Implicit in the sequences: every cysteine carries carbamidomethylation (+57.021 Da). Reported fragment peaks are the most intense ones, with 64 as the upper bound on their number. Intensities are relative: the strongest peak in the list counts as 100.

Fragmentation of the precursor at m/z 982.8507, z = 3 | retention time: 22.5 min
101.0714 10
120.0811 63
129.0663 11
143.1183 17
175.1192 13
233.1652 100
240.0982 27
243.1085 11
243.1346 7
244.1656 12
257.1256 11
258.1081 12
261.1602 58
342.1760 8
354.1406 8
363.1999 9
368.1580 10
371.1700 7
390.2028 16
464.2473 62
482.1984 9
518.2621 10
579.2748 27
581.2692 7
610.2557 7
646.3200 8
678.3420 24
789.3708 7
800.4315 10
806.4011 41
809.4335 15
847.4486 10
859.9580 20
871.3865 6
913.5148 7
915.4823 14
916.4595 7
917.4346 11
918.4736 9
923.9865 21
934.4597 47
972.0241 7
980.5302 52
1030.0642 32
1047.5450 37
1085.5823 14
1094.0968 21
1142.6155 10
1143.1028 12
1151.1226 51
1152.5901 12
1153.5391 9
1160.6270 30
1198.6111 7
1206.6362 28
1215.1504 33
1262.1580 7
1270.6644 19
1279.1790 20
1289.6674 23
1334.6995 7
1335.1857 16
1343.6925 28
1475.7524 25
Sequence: FLEQQNQVLQTKWELLQQVDTTTR, 90%
Molecular formula: C130H208N36O42
Calculated mass: 2945.5247 Da
Precursor mass error: +1.9 ppm
Explained intensity: 60%
Cleavages seen: 11 of 23
Source protein: Keratin, type II cytoskeletal 1 (Krt1, P04104)
Protein positions: 208-231
Observed mass: 2945.530 Da
Order not shown by the fragments: F1-L2, K12-T23
Explained peaks: Q immonium = 101.0714, F immonium = 120.0811, y1 = 175.1192, a2 = 233.1652, internal EQ-H2O = 240.0982, internal QN = 243.1085, internal LE = 243.1346, internal QQ = 257.1256, internal EQ = 258.1081, b2 = 261.1602, internal NQV = 342.1760, internal QQN = 371.1700, b3 = 390.2028, b4 = 518.2621, b5 = 646.3200, y13-H2O²⁺ = 800.4315, y13²⁺ = 809.4335, y14²⁺ = 859.9580, y15-NH3²⁺ = 915.4823, y15²⁺ = 923.9865, y16-NH3²⁺ = 972.0241, y16²⁺ = 980.5302, y17²⁺ = 1030.0642, y18-NH3²⁺ = 1085.5823, y18²⁺ = 1094.0968, y19²⁺ = 1151.1226, y20-NH3²⁺ = 1206.6362, y20²⁺ = 1215.1504, y21-NH3²⁺ = 1270.6644, y21²⁺ = 1279.1790, y22-H2O²⁺ = 1334.6995, y22-NH3²⁺ = 1335.1857, y22²⁺ = 1343.6925

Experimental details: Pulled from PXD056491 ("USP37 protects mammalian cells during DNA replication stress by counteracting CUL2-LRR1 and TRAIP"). Sample source (organism): Mus musculus. Experimental condition: strain: mouse embryonic stem cells; material: cells; extract: IgG pull-down (TAP tag). Enzymatic digestion was performed using trypsin. The mass spectrometer was Q Exactive.